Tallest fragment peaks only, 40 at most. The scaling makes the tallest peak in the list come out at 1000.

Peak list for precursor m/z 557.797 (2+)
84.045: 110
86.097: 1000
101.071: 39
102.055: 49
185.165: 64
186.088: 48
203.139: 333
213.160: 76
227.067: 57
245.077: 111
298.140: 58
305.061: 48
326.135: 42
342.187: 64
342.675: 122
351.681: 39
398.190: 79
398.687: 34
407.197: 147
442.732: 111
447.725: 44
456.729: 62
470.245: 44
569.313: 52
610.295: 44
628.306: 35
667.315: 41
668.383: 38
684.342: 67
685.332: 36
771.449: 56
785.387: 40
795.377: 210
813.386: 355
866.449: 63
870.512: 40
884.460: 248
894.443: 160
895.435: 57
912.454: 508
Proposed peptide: EDVQRGQVLA (0.99)
Intensity explained: 88%
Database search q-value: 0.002
From protein: Elongation factor Tu (tuf, P64028)
Location: 285-294
Observed mass: 1113.579 Da
Cleavage: one end was not made by the enzyme
Fragment matches:
84.045: imm E-18
86.097: imm L/I
101.071: imm Q
102.055: a1
185.165: int VL-28
186.088: int GQ
203.139: y2
213.160: int VL
227.067: b2-18
245.077: b2
326.135: b3-18
342.187: int QRG
398.190: b7-18^2
398.687: b7-17^2
407.197: b7^2
447.725: b8-18^2
456.729: b8^2
470.245: int QRGQ
610.295: b5-18
628.306: b5
667.315: b6-18
685.332: b6
771.449: y7
785.387: a7
795.377: b7-18
813.386: b7
870.512: y8
884.460: a8
894.443: b8-18
895.435: b8-17
912.454: b8

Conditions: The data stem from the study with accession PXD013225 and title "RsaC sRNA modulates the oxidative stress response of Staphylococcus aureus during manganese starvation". Biological source: Staphylococcus aureus. Conditions of this sample: material: cytoplasmic proteins; method: label-free nanoLC-MS/MS. Peptides were generated by digestion with trypsin.